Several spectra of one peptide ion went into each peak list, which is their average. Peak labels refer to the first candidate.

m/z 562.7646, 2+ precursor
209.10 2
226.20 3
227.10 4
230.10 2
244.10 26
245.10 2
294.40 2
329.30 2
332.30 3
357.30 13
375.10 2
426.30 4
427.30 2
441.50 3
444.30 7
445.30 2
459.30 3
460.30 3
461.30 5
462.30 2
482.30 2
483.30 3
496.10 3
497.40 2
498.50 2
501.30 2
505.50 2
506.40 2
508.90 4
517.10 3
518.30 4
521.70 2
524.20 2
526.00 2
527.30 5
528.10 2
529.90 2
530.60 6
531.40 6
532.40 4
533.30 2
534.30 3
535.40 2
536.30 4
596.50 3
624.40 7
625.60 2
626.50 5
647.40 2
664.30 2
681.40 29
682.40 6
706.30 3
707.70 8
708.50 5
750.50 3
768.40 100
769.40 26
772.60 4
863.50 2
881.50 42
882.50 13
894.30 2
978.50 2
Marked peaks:
mz,ion
226.20,b2-18
227.10,b2-17
244.10,b2
332.30,y4
357.30,b3
426.30,b4-18
461.30,y5
462.30,y5+i
483.30,b5-18
501.30,b5
624.40,y6
625.60,y6+i
647.40,b6-17
681.40,y7
682.40,y7+i
750.50,y8-18
768.40,y8
769.40,y8+i
863.50,y9-18
881.50,y9
882.50,y9+i
978.50,b10
Peptide: DQISGYEGGAK
Probability correct: 0.99
PTMs: none | Elemental formula: C47H73N13O19 | Calculated mass: 1123.5146 Da | Backbone bonds with an ion: 7 of 10 | From protein: Penicillin-binding protein 1A (mrcA, P02918) | Protein positions: 761-771 | Organism: Escherichia coli | Order taken from the database: D1-Q2, G8-A10

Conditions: The sample comes from Escherichia coli. Fragmentation | CID. Fragment m/z values are accurate only to about 0.5.